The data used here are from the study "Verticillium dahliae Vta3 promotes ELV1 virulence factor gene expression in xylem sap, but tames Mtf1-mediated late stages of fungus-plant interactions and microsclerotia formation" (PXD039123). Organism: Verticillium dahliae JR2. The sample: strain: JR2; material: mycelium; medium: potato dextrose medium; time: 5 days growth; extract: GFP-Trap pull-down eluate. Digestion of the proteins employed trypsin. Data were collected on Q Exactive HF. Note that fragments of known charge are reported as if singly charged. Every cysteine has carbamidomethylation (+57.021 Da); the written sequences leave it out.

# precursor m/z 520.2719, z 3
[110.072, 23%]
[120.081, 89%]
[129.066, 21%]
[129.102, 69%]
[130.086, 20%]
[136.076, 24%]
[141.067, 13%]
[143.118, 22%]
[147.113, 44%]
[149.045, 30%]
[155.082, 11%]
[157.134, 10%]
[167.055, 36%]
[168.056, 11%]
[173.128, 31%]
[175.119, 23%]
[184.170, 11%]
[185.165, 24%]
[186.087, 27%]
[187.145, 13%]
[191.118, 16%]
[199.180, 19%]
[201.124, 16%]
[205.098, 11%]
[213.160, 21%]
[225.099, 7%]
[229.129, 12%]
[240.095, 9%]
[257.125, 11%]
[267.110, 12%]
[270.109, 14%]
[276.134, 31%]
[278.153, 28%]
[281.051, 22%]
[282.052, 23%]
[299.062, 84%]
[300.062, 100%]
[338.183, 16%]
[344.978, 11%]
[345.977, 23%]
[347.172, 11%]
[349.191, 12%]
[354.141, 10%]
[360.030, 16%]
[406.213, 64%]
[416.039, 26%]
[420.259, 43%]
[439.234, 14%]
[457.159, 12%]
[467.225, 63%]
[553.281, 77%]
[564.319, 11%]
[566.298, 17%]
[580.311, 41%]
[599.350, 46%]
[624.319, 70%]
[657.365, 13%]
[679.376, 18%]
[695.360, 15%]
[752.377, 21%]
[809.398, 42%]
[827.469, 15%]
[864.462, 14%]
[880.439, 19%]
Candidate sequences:
  LSHEIVAGGAAFGAMK	99%
PTMs: none
Elemental formula: C69H111N19O20S
Error: -2.2 ppm
Explained intensity: 57%
Bonds covered: 14 of 15
Observed mass: 1557.794 Da
Stretches of unproven order: L1-S2
Fragment annotation:
  110.072 immonium H
  120.081 immonium F
  129.066 internal AG
  129.102 y1-H2O+
  130.086 y1-NH3+
  147.113 y1+
  173.128 a2+
  185.165 internal IV-CO
  186.087 internal AGG
  201.124 b2+
  205.098 internal FG
  213.160 internal IV
  225.099 internal SH
  257.125 internal AGGA
  267.110 internal HE
  276.134 internal AFG
  278.153 y2+
  338.183 b3+
  347.172 internal GAAF
  349.191 y3+
  354.141 internal SHE
  406.213 y4+
  439.234 a4+
  467.225 b4+
  553.281 y5+
  580.311 b5+
  624.319 y6+
  679.376 b6+
  695.360 y7+
  752.377 y8+
  809.398 y9+
  864.462 b9+
  880.439 y10+